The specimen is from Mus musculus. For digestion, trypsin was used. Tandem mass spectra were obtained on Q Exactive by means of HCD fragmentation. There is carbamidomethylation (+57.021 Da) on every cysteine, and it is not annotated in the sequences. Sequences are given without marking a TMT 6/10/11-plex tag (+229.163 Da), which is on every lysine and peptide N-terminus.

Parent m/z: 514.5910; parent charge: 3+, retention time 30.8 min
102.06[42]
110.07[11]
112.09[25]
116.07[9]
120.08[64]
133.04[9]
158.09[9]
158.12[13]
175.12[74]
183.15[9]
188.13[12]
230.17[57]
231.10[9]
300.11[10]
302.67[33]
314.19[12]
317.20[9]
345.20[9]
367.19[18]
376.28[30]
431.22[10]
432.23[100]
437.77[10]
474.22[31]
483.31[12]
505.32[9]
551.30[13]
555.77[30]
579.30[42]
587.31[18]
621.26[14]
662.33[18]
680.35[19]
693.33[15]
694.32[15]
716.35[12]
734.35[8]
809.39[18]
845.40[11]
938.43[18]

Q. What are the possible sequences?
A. {"SDFTEEICRR": 0.99}

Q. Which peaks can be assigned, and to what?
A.
175.12,y1
302.67,y4++
367.19,y5++
555.77,y8++
317.20,b1
432.23,b2
579.30,b3
680.35,b4
809.39,b5
938.43,b6
158.09,y1-NH3
314.19,y2-NH3
474.22,y3-NH3
587.31,y4-NH3
716.35,y5-NH3
845.40,y6-NH3
662.33,b4-H2O
551.30,a3
231.10,TE internal
102.06,imm. E
112.09,imm. R-NH3
120.08,imm. F
133.04,imm. C(cam)
230.17,whole tag

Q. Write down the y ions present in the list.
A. y1, y4, y5 and y8.

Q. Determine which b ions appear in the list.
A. b1, b2, b3, b4, b5 and b6.

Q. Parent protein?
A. Isocitrate dehydrogenase [NAD] subunit alpha, mitochondrial (Idh3a, Q9D6R2), residues 352 to 361.

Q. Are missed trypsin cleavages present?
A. 1 altogether: after R9.